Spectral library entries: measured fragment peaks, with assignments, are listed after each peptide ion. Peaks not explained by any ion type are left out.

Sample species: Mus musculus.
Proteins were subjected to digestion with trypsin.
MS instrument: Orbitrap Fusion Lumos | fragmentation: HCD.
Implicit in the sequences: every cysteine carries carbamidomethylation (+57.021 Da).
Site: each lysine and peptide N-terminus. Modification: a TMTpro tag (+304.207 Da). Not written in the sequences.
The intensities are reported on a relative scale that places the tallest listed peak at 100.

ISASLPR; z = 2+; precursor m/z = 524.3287
- 112.087 | 7 (imm R-NH3)
- 157.109 | 4 (y1-H2O)
- 158.092 | 10 (y1-NH3)
- 175.119 | 30 (y1)
- 255.145 | 100 (y2-NH3)
- 272.172 | 40 (y2)
- 305.214 | 26 (intact tag)
- 359.193 | 4 (internal SASL)
- 368.230 | 7 (y3-NH3)
- 385.256 | 7 (y3)
- 390.304 | 17 (a1)
- 418.299 | 45 (b1)
- 472.288 | 8 (y4)
- 505.331 | 9 (b2)
- 515.323 | 18 (prec-H2O(2+))
- 543.325 | 8 (y5)
- 576.368 | 25 (b3)
- 630.357 | 41 (y6)
- 635.404 | 6 (a4)
- 645.389 | 30 (b4-H2O)
- 663.400 | 87 (b4)
- 748.490 | 16 (a5)
- 758.475 | 29 (b5-H2O)
- 776.484 | 47 (b5)
P(correct): 99%

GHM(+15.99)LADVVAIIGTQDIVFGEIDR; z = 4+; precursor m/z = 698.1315
- 101.071 | 5 (imm Q)
- 120.081 | 10 (imm F)
- 158.093 | 6 (y1-NH3)
- 175.119 | 35 (y1)
- 273.120 | 7 (y2-NH3)
- 290.146 | 7 (y2)
- 305.215 | 5 (intact tag)
- 334.141 | 7 (internal FGE)
- 345.141 | 12 (internal TQD)
- 402.162 | 18 (internal GTQD)
- 403.230 | 13 (y3)
- 515.246 | 13 (y4-NH3)
- 532.273 | 8 (y4)
- 589.295 | 58 (y5)
- 646.834 | 11 (y11(2+))
- 736.364 | 100 (y6)
- 835.432 | 82 (y7)
- 881.484 | 7 (b6-CH4SO)
- 948.516 | 26 (y8)
- 1063.543 | 38 (y9)
- 1079.616 | 6 (b8-CH4SO)
- 1150.655 | 10 (b9-CH4SO)
- 1174.575 | 5 (y10-NH3)
- 1191.603 | 10 (y10)
- 1263.738 | 7 (b10-CH4SO)
- 1349.680 | 9 (y12)
P(correct): 90%

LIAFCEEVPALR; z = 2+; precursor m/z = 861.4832
- 120.081 | 49 (imm F)
- 175.119 | 68 (y1)
- 305.214 | 77 (intact tag)
- 390.304 | 30 (a1)
- 418.298 | 100 (b1)
- 439.265 | 21 (y4-NH3)
- 456.294 | 35 (y4)
- 531.383 | 37 (b2)
- 555.361 | 52 (y5)
- 602.419 | 34 (b3)
- 684.408 | 21 (y6)
- 749.490 | 24 (b4)
- 1120.544 | 26 (y9)
- 1191.588 | 88 (y10)
- 1266.672 | 19 (b8)
- 1304.669 | 65 (y11)
P(correct): 99%